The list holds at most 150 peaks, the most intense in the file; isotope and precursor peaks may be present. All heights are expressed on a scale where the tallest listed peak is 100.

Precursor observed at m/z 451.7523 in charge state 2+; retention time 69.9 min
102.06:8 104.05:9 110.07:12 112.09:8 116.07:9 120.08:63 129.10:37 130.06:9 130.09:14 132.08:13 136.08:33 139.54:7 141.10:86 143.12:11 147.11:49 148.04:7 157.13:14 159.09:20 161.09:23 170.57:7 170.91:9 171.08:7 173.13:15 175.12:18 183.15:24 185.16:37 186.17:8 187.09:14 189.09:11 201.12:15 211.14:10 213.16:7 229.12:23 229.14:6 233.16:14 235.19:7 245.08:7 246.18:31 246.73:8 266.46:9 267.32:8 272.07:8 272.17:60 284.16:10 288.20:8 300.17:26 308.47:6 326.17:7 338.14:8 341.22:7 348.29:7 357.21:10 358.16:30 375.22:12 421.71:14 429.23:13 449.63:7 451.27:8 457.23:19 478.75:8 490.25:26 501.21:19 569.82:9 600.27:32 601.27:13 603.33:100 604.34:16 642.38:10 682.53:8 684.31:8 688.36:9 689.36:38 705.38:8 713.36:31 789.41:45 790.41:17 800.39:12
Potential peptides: {"LWIDEVK": "99%"}
PTMs: none
Chemical formula: C43H67N9O12
Theoretical neutral mass: 901.4909 Da
Share of listed intensity explained: 37%
Bond coverage: 6 of 6
Measured neutral mass: 901.490 Da
What each peak is:
mz,ion
603.33,y_5
272.17,a_2
147.11,y_1
789.41,y_6
129.10,y_1-18
246.18,y_2
358.16,internal-IDE
490.25,y_4
300.17,b_2
159.09,imm(W)
457.23,internal-IDEV
790.41,y_6 M+1
604.34,y_5 M+1
130.09,y_1-17
375.22,y_3
357.21,y_3-18
102.06,imm(E)

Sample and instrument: Taxon: Marchantia polymorpha. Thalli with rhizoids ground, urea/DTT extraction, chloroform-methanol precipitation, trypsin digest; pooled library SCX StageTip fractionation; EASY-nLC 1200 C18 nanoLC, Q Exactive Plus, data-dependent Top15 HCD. Sample conditions: run type: fraction series; material: thallus with rhizoids; pooled conditions: Tak-1, Tak-2, Mpfer-1, Mpmri-1; extract: strong cation exchange fractionation; fraction: SCX fraction 7. Protease used: trypsin. Fragment spectra were generated by HCD and measured on Q Exactive Plus.